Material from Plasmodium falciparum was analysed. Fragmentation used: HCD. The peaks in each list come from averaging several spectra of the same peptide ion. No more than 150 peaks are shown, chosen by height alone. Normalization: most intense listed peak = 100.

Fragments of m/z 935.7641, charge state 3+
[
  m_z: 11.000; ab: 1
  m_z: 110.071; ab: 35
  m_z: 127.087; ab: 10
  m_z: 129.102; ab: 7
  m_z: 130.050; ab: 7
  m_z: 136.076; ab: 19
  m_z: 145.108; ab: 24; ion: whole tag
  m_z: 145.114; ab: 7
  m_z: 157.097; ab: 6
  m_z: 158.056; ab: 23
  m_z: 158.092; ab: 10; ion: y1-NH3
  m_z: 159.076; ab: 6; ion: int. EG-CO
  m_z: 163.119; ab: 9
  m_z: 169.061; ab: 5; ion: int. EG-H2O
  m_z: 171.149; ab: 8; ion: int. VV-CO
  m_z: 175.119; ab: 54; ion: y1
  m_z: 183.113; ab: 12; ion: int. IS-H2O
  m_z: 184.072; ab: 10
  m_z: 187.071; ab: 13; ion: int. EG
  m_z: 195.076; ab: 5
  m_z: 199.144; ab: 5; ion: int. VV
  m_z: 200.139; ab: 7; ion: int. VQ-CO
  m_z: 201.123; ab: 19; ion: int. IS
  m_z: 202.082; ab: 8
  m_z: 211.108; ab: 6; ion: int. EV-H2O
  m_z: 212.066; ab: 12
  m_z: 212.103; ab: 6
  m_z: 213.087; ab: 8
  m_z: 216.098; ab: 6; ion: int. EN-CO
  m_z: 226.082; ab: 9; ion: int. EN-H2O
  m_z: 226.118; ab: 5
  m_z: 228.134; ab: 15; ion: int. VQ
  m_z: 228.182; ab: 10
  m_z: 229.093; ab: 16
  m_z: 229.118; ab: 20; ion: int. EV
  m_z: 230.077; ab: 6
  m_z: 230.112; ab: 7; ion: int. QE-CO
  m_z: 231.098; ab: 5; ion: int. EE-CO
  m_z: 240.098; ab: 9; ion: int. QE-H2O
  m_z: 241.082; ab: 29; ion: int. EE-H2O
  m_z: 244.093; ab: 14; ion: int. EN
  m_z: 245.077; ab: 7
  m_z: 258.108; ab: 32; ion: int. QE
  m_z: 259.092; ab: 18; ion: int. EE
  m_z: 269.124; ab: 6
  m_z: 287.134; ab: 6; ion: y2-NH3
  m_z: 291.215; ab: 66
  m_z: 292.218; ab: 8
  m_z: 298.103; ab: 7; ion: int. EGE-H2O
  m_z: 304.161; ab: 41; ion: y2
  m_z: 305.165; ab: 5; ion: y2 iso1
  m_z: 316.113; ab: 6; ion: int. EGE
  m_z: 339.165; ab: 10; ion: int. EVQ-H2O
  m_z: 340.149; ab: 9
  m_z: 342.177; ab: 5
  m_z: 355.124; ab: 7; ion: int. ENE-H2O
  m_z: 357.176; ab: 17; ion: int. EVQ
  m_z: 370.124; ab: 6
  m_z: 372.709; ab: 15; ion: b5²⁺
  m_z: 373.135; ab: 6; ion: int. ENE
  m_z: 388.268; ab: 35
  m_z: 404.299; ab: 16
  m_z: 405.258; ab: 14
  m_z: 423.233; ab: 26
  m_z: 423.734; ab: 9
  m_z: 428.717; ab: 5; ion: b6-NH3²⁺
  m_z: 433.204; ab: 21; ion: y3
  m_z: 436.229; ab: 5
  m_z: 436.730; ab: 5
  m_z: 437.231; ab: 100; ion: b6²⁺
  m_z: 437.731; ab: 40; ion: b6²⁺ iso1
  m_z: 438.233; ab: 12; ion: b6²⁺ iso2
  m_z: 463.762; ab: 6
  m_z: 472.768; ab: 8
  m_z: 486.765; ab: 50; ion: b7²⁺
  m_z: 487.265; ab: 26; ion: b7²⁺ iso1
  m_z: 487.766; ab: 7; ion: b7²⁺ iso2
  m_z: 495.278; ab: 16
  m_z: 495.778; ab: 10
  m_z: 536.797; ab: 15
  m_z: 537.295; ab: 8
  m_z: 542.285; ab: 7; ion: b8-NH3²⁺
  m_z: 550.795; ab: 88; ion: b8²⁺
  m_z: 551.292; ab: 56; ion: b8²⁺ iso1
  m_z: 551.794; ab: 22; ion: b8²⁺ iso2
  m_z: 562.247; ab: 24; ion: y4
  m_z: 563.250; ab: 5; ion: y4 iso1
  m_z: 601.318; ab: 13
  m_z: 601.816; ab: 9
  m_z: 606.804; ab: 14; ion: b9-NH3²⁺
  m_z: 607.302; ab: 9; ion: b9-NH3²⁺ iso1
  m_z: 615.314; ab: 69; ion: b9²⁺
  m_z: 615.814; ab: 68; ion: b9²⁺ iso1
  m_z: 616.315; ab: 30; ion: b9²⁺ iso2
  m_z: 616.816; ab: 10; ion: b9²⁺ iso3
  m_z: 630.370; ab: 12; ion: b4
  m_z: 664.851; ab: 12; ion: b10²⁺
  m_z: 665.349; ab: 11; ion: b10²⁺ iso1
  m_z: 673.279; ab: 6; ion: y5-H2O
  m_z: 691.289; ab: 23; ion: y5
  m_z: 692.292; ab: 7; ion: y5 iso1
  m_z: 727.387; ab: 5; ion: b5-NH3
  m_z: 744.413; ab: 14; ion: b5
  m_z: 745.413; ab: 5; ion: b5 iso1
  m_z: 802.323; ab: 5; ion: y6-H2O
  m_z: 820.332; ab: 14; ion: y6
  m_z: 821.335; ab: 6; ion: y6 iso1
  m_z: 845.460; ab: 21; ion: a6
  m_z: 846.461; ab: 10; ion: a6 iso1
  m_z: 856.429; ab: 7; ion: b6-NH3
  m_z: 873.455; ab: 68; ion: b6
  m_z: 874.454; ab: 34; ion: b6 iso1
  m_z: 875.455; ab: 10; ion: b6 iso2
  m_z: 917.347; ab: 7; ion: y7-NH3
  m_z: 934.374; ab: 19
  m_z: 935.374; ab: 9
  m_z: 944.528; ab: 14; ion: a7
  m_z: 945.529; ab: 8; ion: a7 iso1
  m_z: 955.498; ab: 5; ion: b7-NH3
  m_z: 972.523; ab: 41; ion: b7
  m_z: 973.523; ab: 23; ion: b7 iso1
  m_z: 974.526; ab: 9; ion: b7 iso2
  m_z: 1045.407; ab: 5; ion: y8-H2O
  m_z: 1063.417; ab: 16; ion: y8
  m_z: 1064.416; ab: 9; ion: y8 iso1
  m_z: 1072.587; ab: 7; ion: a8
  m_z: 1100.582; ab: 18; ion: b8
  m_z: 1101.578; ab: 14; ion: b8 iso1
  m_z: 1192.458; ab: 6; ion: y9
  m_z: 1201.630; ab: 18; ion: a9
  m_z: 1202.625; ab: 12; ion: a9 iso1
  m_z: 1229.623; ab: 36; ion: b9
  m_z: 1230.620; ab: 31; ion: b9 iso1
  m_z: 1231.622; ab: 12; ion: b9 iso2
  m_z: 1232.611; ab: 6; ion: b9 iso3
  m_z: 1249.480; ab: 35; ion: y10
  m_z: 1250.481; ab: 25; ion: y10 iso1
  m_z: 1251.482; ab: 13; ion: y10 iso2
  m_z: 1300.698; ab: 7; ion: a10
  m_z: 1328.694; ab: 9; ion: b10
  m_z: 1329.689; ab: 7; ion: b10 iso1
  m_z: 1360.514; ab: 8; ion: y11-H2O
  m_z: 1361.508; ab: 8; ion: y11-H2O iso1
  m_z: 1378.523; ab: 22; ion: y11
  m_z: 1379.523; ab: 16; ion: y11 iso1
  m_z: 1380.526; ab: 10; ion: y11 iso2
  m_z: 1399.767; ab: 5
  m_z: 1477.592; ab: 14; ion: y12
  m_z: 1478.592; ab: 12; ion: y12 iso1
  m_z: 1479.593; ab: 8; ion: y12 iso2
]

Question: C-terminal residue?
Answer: It is arginine (R).

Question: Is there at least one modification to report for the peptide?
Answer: Yes. Mods: an iTRAQ 4-plex tag on the N-terminus.

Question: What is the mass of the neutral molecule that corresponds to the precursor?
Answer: 2804.270 Da [(m/z − 1.00728) × 3].

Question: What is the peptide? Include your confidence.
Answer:
#1 [iTRAQ4plex]-RISENEVQEVVEGEENEEEEER	confident

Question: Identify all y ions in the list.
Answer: y1, y2, y3, y4, y5, y6, y8, y9, y10, y11 and y12.

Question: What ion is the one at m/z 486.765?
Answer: It is b7²⁺ at m/z 486.765: the first 7 residues (RISENEV), charge 2+.

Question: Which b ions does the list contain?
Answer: b4, b5, b6, b7, b8, b9 and b10.